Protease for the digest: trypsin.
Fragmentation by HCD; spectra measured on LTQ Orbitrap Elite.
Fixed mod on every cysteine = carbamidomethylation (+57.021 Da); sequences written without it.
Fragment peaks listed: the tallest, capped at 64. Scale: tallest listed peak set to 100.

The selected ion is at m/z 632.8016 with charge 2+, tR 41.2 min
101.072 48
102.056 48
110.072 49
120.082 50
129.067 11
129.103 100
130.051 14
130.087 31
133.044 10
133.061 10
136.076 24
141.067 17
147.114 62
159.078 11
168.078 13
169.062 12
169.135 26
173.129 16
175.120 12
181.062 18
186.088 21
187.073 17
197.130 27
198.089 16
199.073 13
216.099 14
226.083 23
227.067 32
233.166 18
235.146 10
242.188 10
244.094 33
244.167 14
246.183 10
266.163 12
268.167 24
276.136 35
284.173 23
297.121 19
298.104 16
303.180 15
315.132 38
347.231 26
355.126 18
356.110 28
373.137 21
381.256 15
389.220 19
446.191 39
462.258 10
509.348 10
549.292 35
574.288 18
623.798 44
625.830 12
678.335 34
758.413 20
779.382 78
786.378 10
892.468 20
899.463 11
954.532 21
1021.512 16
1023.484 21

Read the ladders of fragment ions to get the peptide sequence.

Precursor: m/z 632.8016; charge: 2+; neutral mass: 1263.589 Da.

y ions read from the C-terminal end; the starting point is water plus a proton (19.018):
y1 147.114: +128.096 = K
y3 347.231: +200.117 = a mass that would fit L/I + S, or T + V
y4 462.258: +115.027 = D
y5 549.292: +87.034 = S
y6 678.335: +129.043 = E
y7 779.382: +101.047 = T
y8 892.468: +113.086 = L/I
y9 1021.512: +129.044 = E
Between the last y ion and the whole peptide (MH+): 243.08 = a mass that would fit D + Q, or E + N, or G + W

b series from the N-terminal end, starting value H+ (1.007):
b2 244.094: +243.087 = a mass that would fit D + Q, or E + N, or G + W
b3 373.137: +129.043 = E

Sequence with mass gaps: [243.087]ELTESD[200.117]K. I and L are not distinguished.

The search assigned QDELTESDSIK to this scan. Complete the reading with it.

Gap 243.087 -> QD (243.086)
Gap 200.117 -> SI (200.116)
Peptide mass: 1263.583 Da (calculated).

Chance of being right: 99%
Ions assigned: 101.072 a1, 102.056 immonium E, 129.103 y1-18, 130.087 y1-17, 147.114 y1, 216.099 a2, 226.083 b2-18, 227.067 b2-17, 242.188 y2-18, 244.094 b2, 347.231 y3, 355.126 b3-18, 356.110 b3-17, 373.137 b3, 462.258 y4, 549.292 y5, 623.798 precursor-18^2, 678.335 y6, 779.382 y7, 892.468 y8, 1021.512 y9